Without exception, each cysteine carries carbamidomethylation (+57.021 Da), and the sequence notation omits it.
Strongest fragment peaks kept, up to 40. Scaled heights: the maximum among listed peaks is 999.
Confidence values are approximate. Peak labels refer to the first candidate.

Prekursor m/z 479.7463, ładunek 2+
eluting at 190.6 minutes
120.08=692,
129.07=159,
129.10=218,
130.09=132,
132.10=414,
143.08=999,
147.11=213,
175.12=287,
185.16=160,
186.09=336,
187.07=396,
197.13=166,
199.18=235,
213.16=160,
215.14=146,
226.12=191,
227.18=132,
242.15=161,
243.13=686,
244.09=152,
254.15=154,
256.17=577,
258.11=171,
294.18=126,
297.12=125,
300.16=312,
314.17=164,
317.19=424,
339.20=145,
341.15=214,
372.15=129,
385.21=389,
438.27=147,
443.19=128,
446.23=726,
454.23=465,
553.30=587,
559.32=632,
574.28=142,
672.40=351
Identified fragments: {"143.08": "b1", "243.13": "y2-NH3", "256.17": "b2", "132.10": "y1", "385.21": "b3", "300.16": "y3-NH3", "258.11": "int(EAG)", "314.17": "int(LEA)", "242.15": "y2-H2O", "244.09": "int(GEG)", "574.28": "y6", "372.15": "int(GEGQ)"}
Likeliest peptide: (carb)-VLEAGEGQL
How sure: 0.90
Other contenders: none
Modifications: carbamylation on the N-terminus | Theoretical neutral mass: 957.4767 Da | Error: +1.4 ppm | Explained intensity: 35% | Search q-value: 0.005 | Protein match: P antigen family member 5 (PAGE5, Q96GU1) | Location: 122-130 | Residues whose order the peaks leave open: A4-Q8

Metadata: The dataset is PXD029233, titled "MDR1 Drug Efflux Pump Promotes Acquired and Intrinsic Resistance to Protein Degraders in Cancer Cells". Derived from Homo sapiens. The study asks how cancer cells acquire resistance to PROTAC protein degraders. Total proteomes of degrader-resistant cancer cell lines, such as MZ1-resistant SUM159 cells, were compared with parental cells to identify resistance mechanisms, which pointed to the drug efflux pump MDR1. Recorded for this sample: strain: SUM159; material: cancer cells; resistance: MZ1-resistant; extract: total proteome. Proteins were cut into peptides with trypsin. The fragmentation method was HCD.